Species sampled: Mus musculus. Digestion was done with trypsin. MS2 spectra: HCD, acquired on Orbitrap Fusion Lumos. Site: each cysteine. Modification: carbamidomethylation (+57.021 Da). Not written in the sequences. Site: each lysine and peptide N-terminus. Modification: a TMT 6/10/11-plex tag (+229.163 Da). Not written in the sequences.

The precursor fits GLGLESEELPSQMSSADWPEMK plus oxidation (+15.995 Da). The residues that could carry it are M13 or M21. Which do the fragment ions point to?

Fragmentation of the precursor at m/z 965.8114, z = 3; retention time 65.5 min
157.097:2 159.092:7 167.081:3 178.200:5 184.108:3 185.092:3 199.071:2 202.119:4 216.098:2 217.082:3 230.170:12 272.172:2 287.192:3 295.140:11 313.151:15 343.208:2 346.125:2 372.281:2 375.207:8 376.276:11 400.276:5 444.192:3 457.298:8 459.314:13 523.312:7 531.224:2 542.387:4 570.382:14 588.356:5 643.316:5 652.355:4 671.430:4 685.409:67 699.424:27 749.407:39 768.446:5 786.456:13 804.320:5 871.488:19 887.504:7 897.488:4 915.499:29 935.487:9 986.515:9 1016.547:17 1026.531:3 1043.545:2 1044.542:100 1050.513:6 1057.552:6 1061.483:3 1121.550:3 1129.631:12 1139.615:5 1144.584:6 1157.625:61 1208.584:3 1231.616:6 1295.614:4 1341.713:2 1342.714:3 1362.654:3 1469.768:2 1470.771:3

Looking at y4++ at 375.207, y4 at 749.407 and y5 at 935.487, the match is with M21, not with M13. The residue carrying it is M21: GLGLESEELPSQMSSADWPEM(ox)K.

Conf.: very high, 99%
What each peak is: 376.276 = y1, 523.312 = y2, 652.355 = y3, 749.407 = y4, 375.207 = y4++, 935.487 = y5, 1050.513 = y6, 1121.550 = y7, 1208.584 = y8, 1295.614 = y9, 287.192 = b1, 400.276 = b2, 457.298 = b3, 570.382 = b4, 699.424 = b5, 786.456 = b6, 915.499 = b7, 1044.542 = b8, 1157.625 = b9, 1341.713 = b11, 1469.768 = b12, 459.314 = y2-CH4SO, 588.356 = y3-CH4SO, 685.409 = y4-CH4SO, 343.208 = y4-CH4SO++, 871.488 = y5-CH4SO, 986.515 = y6-CH4SO, 1057.552 = y7-CH4SO, 1144.584 = y8-CH4SO, 1231.616 = y9-CH4SO, 1362.654 = y10-CH4SO, 768.446 = b6-H2O, 897.488 = b7-H2O, 1026.531 = b8-H2O, 1139.615 = b9-H2O, 372.281 = a2, 542.387 = a4, 671.430 = a5, 887.504 = a7, 1016.547 = a8, 1129.631 = a9, 157.097 = int PS-CO, 167.081 = int PS-H2O, 185.092 = int PS, 199.071 = int ES-H2O, 216.098 = int SQ, 217.082 = int ES, 295.140 = int PSQ-H2O, 313.151 = int PSQ, 346.125 = int ESE, 444.192 = int PSQM, 531.224 = int PSQMS, 159.092 = imm W, 230.170 = intact tag, 1342.714 = b11 isotope, 1470.771 = b12 isotope